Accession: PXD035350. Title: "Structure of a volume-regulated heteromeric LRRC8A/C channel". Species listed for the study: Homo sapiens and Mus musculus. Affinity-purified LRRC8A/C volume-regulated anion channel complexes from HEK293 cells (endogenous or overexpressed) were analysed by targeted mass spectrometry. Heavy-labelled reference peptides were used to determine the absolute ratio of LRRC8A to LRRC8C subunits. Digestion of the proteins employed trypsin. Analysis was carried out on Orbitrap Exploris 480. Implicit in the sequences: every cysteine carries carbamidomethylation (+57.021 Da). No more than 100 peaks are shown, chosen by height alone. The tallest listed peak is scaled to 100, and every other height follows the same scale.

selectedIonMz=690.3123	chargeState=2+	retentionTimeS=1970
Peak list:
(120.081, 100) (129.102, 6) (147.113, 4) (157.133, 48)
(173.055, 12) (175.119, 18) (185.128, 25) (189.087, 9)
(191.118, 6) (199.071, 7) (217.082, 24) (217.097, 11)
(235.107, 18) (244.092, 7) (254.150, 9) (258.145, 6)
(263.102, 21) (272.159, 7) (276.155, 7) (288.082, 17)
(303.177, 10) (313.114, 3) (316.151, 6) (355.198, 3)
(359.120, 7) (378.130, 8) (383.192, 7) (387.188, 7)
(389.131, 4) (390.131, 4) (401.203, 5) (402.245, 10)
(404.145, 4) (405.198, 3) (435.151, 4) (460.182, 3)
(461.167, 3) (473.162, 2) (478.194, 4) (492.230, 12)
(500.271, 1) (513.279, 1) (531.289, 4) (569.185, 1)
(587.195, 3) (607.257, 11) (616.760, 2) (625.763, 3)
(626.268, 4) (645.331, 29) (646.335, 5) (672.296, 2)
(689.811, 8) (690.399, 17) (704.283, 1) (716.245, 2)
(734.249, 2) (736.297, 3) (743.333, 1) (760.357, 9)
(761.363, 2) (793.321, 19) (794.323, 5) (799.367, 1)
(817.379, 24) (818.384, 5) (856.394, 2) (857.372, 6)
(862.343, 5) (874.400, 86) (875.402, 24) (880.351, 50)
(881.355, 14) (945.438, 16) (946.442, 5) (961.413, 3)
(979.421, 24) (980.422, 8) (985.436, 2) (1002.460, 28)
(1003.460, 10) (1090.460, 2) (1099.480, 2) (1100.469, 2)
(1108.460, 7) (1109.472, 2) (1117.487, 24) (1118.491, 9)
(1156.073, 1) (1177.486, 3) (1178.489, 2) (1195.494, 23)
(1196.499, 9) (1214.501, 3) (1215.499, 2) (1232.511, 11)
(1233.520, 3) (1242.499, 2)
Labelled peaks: 147.11 [y1] | 276.16 [y2] | 405.20 [y3] | 492.23 [y4] | 607.26 [y5] | 736.30 [y6] | 793.32 [y7] | 880.35 [y8] | 979.42 [y9] | 1108.46 [y10] | 1195.49 [y11] | 185.13 [b2] | 272.16 [b3] | 401.20 [b4] | 500.27 [b5] | 129.10 [y1-H2O] | 258.15 [y2-H2O] | 387.19 [y3-H2O] | 862.34 [y8-H2O] | 961.41 [y9-H2O] | 1090.46 [y10-H2O] | 1177.49 [y11-H2O] | 254.15 [b3-H2O] | 383.19 [b4-H2O] | 157.13 [a2] | 316.15 [int. SEV] | 389.13 [int. SGED] | 794.32 [y7 isotope] | 881.36 [y8 isotope] | 980.42 [y9 isotope] | 1109.47 [y10 isotope] | 1178.49 [y11-H2O isotope] | 1196.50 [y11 isotope]
Peptide matches:
1. ALSEVSGEDSEEK: 0.99
Mods: none
Elemental formula: C55H90N14O27
Monoisotopic mass: 1378.6100 Da
Precursor error: +0.0 ppm
Share of listed intensity explained: 34%
Backbone bonds with an ion: 11 of 12
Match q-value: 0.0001